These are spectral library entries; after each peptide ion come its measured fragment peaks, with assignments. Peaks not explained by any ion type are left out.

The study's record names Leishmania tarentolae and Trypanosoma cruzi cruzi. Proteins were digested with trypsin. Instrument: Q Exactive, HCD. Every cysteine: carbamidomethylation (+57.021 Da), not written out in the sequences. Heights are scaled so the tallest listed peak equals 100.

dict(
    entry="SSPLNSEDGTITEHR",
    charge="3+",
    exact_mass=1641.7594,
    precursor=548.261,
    mz=[147.076,157.061,174.087,175.071,175.119,183.149,189.088,199.072,202.083,211.144,217.082,228.135,254.114,312.178,325.187,331.125,412.220,441.221,446.153,524.257,541.264,542.268,629.786,655.353,756.404,813.420,910.438,928.449,1057.491,1058.500,1144.528],
    intensity=[64,5,5,34,32,87,3,3,14,32,3,7,4,54,25,5,7,24,5,3,4,100,4,33,9,20,4,20,5,6,10],
    assignment=["a2","b2-18","int NS-28","b2","y1","int PL-28","int SE-28","int SE-18","int NS","int PL","int SE","int LN","b3-18","y2","int PLN","int NSE","int SPLN","y3","int NSED","y4-18","int PLNSE","y4","y11^2","y5","y6","y7","y8-18","y8","y9","y9+i","y10"]
)
Reliability: very high, 99%